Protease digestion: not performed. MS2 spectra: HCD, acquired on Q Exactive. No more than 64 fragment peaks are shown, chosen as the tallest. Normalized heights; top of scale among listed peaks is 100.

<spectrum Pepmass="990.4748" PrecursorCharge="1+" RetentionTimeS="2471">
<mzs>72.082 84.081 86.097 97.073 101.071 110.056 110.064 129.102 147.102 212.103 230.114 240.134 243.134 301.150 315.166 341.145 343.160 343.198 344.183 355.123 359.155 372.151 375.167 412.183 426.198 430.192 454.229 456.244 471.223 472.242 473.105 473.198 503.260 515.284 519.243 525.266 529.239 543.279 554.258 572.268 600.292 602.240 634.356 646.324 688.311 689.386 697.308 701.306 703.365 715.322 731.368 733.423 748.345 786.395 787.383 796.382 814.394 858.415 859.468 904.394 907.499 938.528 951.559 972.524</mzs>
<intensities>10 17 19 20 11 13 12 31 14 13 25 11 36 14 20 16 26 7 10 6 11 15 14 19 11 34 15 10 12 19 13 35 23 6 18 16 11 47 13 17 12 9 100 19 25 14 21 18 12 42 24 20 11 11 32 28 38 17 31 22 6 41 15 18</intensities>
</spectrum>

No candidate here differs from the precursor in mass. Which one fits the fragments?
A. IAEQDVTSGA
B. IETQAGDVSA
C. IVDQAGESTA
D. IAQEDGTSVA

Best fit: B
How many b and y ions match? 0 for A, 9 for B, 1 for C and 1 for D.

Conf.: firm
Peak annotations: 519.243 y6, 748.345 y8 +TQ, 243.134 b2 +IE, 344.183 b3 +T, 472.242 b4 +Q, 543.279 b5 +A, 600.292 b6 +G, 715.322 b7 +D, 814.394 b8 +V, 430.192 y5-18, 525.266 b5-18, 697.308 b7-18, 796.382 b8-18, 515.284 a5, 786.395 a8, 301.150 internal-TQA, 341.145 internal-ETQ-18, 343.160 internal-AGDV, 359.155 internal-ETQ, 372.151 internal-QAGD, 72.082 imm. V, 86.097 imm. L/I, 101.071 imm. Q
Probable co-eluting peptide: KEVPNYKL, 1+, precursor 990.56. Ions: 634.356 y5, 731.368 b6, 733.423 y6, 859.468 b7